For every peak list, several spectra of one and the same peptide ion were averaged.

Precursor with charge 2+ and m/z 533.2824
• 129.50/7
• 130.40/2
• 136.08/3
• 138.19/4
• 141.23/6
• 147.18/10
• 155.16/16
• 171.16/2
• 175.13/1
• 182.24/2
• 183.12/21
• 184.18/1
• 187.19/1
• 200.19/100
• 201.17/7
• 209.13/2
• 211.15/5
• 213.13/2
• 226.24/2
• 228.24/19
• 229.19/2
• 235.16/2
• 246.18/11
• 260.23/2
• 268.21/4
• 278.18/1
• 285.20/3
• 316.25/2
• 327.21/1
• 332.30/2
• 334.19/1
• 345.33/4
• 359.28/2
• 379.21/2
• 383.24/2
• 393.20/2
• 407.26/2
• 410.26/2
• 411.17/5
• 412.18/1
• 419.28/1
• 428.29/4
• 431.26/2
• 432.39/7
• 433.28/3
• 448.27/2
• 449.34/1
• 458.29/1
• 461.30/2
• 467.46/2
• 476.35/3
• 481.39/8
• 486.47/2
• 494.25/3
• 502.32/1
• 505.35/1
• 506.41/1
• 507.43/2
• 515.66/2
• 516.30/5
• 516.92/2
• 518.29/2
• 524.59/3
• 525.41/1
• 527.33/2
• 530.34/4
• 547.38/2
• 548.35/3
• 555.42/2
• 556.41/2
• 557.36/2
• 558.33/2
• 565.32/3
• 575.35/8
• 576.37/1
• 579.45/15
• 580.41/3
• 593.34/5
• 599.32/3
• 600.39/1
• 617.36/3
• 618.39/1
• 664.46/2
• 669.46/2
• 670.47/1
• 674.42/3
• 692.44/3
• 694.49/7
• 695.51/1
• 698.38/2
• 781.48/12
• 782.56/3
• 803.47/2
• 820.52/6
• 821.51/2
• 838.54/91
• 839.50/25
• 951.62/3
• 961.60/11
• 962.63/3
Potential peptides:
1. NLGSDFSVVK, probability 0.99
PTMs: none; Molecular formula: C47H76N12O16; Calculated mass: 1064.5502 Da; Matched intensity: 59%; Backbone bonds with an ion: 9 of 9
Peak identities: 147.18 y1, 200.19 a2, 211.15 b2-NH3, 228.24 b2, 246.18 y2, 268.21 b3-NH3, 285.20 b3, 345.33 y3, 432.39 y4, 433.28 y4 isotope, 476.35 y9++, 579.45 y5, 580.41 y5 isotope, 617.36 b6-NH3, 618.39 b6-NH3 isotope, 694.49 y6, 695.51 y6 isotope, 781.48 y7, 782.56 y7 isotope, 838.54 y8, 839.50 y8 isotope, 951.62 y9

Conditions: Material from Zea mays was analysed. The spectra were recorded with HCD fragmentation. The fragment scans are low resolution (about ±0.5 m/z).